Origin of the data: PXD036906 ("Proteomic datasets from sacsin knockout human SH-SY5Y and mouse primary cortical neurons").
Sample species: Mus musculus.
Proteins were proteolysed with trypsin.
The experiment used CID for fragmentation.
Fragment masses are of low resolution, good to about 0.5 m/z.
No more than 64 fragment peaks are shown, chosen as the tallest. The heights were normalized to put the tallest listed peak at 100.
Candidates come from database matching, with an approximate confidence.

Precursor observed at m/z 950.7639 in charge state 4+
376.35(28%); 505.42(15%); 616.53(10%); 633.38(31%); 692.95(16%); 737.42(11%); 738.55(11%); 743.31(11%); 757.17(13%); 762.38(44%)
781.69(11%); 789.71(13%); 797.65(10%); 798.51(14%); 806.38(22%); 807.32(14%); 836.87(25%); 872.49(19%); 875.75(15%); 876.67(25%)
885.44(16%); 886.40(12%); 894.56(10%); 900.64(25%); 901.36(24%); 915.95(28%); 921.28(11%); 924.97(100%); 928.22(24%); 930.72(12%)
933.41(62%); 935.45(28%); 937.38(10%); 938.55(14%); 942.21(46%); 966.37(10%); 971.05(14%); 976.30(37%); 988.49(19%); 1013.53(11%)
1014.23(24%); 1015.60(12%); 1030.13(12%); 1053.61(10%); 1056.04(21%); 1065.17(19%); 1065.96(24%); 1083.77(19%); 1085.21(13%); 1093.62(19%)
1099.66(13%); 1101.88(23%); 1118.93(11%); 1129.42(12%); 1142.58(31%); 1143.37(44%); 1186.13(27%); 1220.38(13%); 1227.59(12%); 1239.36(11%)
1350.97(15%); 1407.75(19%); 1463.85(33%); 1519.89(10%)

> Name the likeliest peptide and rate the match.
(+229.16)-VFHLQAAC(+57.02)EVQVSALSSAGGTENLILLEQEK(+229.16) - very high

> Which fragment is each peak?
376.35,y1
505.42,y2
633.38,y3
692.95,b10^2
757.17,b11^2
762.38,y4
806.38,b12^2
872.49,y14^2
875.75,y5
885.44,b14^2
915.95,y15^2
933.41,b15-18^2 or b15-17^2
942.21,b15^2
988.49,y6
1101.88,y7
1519.89,b27^2